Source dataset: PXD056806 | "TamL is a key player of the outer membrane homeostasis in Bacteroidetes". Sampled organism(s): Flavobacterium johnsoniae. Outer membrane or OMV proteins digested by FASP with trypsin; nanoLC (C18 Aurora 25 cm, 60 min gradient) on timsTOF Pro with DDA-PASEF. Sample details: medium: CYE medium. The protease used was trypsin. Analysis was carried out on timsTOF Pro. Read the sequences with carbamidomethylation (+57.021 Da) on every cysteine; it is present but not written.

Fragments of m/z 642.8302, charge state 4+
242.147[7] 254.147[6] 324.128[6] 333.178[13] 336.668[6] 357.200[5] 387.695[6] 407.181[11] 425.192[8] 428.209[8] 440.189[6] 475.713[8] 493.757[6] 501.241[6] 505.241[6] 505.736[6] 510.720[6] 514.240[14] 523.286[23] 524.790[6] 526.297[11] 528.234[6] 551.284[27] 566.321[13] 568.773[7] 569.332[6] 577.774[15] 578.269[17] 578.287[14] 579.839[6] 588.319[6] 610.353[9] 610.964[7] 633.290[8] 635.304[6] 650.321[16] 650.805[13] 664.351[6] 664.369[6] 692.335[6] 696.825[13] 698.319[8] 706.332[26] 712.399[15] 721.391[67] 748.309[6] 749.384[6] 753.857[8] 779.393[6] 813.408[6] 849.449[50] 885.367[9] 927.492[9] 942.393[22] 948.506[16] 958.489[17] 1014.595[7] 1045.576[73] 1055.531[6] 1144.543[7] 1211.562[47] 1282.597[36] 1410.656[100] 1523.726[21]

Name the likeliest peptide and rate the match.
  EHGFYGGHGIVGAQIPVGAGIAFADK (0.99)

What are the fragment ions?
b14: 1410.656
y11: 1045.576
y7: 721.391
y9: 849.449
b12: 1211.562
b13: 1282.597
y5: 551.284
y11^2+: 523.286
b9: 942.393
b15: 1523.726
y10: 948.506
b11^2+: 577.774
b14-H2O^2+: 696.825
y3: 333.178
b8: 885.367
b15-NH3^2+: 753.857
b13^3+: 428.209
b11-H2O^2+: 568.773
b10^2+: 528.234
y6: 664.369
y12^2+: 579.839
b7: 748.309
b3: 324.128

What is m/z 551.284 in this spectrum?
The ion y5 accounts for m/z 551.284: the last 5 residues (AFADK), charge 1+.